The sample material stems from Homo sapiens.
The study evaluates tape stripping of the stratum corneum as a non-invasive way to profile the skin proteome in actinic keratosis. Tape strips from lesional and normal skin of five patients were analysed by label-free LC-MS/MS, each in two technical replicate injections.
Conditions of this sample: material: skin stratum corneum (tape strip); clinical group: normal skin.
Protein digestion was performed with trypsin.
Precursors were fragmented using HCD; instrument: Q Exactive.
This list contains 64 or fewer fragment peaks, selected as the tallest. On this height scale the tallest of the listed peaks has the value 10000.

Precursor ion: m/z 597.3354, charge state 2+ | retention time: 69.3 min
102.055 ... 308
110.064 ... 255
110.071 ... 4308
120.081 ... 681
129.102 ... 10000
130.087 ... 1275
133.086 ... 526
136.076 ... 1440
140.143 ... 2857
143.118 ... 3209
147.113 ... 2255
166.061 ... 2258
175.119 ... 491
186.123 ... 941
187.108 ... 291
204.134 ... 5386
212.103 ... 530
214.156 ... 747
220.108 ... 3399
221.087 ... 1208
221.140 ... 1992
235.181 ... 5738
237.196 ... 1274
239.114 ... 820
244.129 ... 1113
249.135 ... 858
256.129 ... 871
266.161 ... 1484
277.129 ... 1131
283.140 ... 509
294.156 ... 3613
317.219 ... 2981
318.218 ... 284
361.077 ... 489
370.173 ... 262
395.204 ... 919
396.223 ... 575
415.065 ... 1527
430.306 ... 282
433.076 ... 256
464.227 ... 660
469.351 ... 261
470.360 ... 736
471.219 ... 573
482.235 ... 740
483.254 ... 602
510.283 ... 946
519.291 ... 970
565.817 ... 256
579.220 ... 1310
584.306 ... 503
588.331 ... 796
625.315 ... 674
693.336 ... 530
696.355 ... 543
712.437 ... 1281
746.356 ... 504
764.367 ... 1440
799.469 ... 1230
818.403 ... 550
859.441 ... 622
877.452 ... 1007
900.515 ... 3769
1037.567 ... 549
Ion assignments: y1 (147.11), y2 (204.13), y3 (317.22), y4 (430.31), y7 (712.44), y8 (799.47), y9 (900.52), y10 (1037.57), y10²⁺ (519.29), b2 (294.16), b3 (395.20), b4 (482.24), b6 (693.34), b7 (764.37), b8 (877.45), y1-NH3 (130.09), y2-H2O (186.12), y2-NH3 (187.11), y10-H2O²⁺ (510.28), b4-H2O (464.23), b7-H2O (746.36), b8-H2O (859.44), a1 (129.10), a2 (266.16), p-H2O²⁺ (588.33), int PN (212.10), int HT (239.11), int PNA (283.14), int SPNA (370.17), int PNAI (396.22), immonium H (110.07)
Potential peptides:
- (cam)-VHTSPNAIIGK - 0.85
Mods: carbamidomethylation on the N-terminus | Formula: C52H88N16O16 | Error: -0.1 ppm | Intensity explained: 57% | Backbone bonds with an ion: 9 of 10 | Organism: Homo sapiens